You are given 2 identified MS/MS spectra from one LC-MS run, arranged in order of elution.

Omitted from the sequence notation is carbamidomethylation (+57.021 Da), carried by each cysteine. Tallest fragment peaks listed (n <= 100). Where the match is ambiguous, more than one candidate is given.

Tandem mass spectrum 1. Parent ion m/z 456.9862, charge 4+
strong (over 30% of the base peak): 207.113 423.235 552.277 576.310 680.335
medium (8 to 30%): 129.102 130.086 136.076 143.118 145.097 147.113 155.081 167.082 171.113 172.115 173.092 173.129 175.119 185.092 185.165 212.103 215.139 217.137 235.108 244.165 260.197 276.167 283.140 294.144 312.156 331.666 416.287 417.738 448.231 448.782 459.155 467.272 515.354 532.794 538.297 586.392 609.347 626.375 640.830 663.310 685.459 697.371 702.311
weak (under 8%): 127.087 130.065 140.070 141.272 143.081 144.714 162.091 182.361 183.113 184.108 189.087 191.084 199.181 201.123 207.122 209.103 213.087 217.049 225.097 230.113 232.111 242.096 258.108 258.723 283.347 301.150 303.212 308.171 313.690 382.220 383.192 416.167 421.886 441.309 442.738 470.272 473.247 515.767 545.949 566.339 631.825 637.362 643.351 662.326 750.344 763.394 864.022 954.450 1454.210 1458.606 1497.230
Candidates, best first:
1. ATQMLESMVAHPRPTR 0.99
Theoretical neutral mass: 1823.9135 Da; Share of listed intensity explained: 21%; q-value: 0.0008; Specificity: one end was not made by the enzyme
Matched peaks:
mz,ion
145.097,a2
155.081,b2-H2O
173.092,b2
175.119,y1
276.167,y2
283.140,b3-H2O
301.150,b3
308.171,int VAH
313.690,y5++
382.220,y6++
417.738,y7++
467.272,y8++
532.794,y9++
576.310,y10++
609.347,y5-NH3
626.375,y5
631.825,y11-H2O++
640.830,y11++
697.371,y12++

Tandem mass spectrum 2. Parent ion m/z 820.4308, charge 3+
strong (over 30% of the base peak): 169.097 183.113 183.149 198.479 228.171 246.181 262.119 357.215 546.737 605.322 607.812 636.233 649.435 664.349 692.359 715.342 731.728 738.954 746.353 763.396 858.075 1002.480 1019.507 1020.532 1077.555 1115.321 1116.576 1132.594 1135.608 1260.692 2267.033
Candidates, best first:
1. KVAFTGSTEVGHLIQQASGSSNLK 0.90
Theoretical neutral mass: 2458.2816 Da; Share of listed intensity explained: 48%; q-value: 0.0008; Species: Dicentrarchus labrax; Specificity: one end was not made by the enzyme
Matched peaks:
mz,ion
228.171,b2
357.215,y3-NH3
605.322,y6
607.812,b12++
664.349,b13++
692.359,y7
763.396,y8
1002.480,y10-NH3
1019.507,y10
1020.532,b10
1077.555,b11
1116.576,y22++
1132.594,y11

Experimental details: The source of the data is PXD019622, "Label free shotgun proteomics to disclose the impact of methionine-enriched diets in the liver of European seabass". Taxonomy: Dicentrarchus labrax. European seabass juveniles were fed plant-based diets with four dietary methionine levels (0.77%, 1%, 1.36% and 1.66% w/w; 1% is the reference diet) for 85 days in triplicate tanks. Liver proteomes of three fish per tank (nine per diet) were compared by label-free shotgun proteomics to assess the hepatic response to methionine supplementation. Recorded for this sample: material: liver; time: 85 days of feeding. The protease used was trypsin. The experiment used Q Exactive as its mass spectrometer.